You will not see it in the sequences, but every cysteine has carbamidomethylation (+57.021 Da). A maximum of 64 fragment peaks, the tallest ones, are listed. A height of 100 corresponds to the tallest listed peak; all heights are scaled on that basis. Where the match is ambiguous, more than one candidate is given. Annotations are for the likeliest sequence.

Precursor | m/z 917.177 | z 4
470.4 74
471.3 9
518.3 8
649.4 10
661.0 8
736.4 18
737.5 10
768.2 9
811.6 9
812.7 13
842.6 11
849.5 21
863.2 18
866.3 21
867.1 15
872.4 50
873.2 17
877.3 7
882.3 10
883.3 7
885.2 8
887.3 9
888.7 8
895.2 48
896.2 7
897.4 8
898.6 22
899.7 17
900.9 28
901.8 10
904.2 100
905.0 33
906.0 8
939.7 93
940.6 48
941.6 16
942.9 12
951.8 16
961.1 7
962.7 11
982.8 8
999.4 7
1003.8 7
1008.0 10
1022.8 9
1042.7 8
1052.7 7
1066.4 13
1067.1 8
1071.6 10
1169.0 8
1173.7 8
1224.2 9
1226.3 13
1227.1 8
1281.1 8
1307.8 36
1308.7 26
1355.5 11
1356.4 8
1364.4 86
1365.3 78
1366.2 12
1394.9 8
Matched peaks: 842.6 (y8) | 939.7 (y9 +P) | 470.4 (y9++) | 1052.7 (y10 +L) | 885.2 (y16++) | 1022.8 (y19++ +GSM) | 1066.4 (y20++ +S) | 1173.7 (y22++ +NT) | 1224.2 (y23++ +T) | 1394.9 (y26++ +DIL) | 661.0 (b13++) | 1071.6 (b21++) | 1169.0 (b23++ +GD[Cation:Na]) | 1226.3 (b24++ +D) | 1307.8 (b25++ +Y) | 1364.4 (b26++ +L) | 940.6 (y9 M+1)
Rank 1: GHDLSPLASDILTNTSGSMDEGDDYLPPTTPAVEK, carrying a sodium ion in place of a proton (+21.982 Da) at an undetermined site - 40%
Measured neutral mass: 3664.679 Da

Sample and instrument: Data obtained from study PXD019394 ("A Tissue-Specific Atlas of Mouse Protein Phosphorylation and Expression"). This sample is of Mus musculus origin. Part of a tissue atlas of mouse protein expression and phosphorylation across nine tissues. These runs hold brain protein expression profiled by GeLC-MS, with 12 gel slices, and testis phosphoproteome profiled by SCX fractionation and IMAC enrichment, with 12 fractions each injected twice. Sample conditions: run type: fraction series; material: brain; extract: whole proteome, in-gel tryptic digest; fraction: 2. Digestion was done with trypsin. Tandem mass spectra were obtained on LTQ Orbitrap by means of CID fragmentation. Fragments were measured at unit resolution, so match them within 0.5 m/z.